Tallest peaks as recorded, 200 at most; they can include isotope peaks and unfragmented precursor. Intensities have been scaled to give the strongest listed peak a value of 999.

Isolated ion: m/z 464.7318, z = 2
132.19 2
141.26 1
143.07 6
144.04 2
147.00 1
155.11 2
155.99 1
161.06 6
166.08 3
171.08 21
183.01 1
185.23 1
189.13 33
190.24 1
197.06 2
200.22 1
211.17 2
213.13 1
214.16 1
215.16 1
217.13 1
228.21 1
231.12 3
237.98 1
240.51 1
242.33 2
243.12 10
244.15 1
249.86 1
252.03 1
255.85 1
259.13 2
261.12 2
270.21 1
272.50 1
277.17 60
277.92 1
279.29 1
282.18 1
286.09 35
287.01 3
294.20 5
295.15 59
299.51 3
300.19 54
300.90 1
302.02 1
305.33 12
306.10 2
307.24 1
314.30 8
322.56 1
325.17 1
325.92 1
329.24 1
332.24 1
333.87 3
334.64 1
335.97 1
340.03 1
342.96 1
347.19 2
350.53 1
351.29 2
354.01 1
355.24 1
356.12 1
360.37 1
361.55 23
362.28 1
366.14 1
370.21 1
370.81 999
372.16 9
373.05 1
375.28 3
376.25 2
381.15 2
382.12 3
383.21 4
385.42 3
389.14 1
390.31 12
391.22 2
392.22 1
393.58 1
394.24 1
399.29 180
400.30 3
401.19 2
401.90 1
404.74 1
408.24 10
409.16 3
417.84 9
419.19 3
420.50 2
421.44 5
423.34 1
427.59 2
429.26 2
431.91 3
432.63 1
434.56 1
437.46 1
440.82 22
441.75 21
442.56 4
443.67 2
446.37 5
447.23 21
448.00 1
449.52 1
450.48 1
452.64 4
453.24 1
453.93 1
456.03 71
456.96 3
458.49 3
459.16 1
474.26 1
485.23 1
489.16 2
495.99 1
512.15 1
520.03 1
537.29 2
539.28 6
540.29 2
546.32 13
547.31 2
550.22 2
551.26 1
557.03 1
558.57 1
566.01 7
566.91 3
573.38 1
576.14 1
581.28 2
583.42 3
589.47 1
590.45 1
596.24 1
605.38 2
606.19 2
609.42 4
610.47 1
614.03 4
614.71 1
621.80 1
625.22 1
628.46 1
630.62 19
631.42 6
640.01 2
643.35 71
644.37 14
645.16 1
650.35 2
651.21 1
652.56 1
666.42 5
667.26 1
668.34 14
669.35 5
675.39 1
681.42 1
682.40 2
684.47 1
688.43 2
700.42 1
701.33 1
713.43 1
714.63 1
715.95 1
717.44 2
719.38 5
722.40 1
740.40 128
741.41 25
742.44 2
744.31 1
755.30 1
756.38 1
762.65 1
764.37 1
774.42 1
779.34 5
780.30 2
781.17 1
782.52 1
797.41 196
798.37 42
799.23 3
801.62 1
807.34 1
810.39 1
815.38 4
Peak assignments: {"643.35": "y5", "740.40": "y6 +P", "370.81": "y6++", "189.13": "b2 +MG", "286.09": "b3 +P", "171.08": "b2-H2O", "399.29": "y7++ or b7++", "797.41": "y7 or b7", "644.37": "y5 isotope", "741.41": "y6 isotope"}
Peptide candidates:
* MGPPREEL, almost certain
Formula: C39H65N11O13S
Theoretical neutral mass: 927.4484 Da
Error: +0.7 ppm
Share of listed intensity explained: 69%
Bond coverage: 2 of 7
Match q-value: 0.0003
Measured neutral mass: 927.449 Da
Peptide ends: one end was not made by the enzyme
Residues the ladder does not order: M1-G2, P4-L8

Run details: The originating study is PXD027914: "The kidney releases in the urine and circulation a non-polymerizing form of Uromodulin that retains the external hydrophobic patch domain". Source organism: Homo sapiens. Recorded for this sample: method: Orbitrap Fusion Lumos, chymotrypsin digest, CID. The sample was digested using chymotrypsin. The fragments were produced by CID. MS2 resolution: low (0.5 m/z tolerance).